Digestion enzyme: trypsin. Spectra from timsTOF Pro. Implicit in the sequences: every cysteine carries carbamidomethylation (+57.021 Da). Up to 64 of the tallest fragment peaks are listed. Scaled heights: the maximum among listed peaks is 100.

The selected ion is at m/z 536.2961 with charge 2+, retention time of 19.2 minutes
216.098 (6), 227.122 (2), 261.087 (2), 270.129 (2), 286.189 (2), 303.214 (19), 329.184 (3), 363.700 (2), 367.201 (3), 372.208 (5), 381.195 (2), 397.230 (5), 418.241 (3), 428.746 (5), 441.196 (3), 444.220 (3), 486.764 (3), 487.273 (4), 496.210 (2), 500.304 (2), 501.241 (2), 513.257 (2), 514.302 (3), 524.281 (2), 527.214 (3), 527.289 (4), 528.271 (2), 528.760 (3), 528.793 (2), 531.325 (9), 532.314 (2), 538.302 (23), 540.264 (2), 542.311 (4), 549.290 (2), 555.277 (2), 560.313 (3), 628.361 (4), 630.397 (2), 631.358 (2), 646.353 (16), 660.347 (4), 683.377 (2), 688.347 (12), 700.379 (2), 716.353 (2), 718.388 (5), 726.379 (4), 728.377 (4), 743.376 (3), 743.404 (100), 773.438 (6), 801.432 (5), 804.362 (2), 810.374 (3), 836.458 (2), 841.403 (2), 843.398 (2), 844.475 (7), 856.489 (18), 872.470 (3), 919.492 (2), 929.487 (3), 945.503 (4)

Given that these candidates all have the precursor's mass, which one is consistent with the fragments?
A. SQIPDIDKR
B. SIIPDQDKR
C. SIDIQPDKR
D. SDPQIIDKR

The peptide is SQIPDIDKR (A). Matched b and y fragment ions: 10 for A, 2 for B, 2 for C and 3 for D.

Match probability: 0.99
Fragment assignments: 216.098 -> b2 | 286.189 -> y2-NH3 | 303.214 -> y2 | 329.184 -> b3 | 372.208 -> y6++ | 418.241 -> y3 | 428.746 -> y7++ | 441.196 -> int. PDID | 514.302 -> y4-NH3 | 527.289 -> precursor-H2O++ | 531.325 -> y4 | 646.353 -> y5 | 726.379 -> y6-NH3 | 743.404 -> y6 | 856.489 -> y7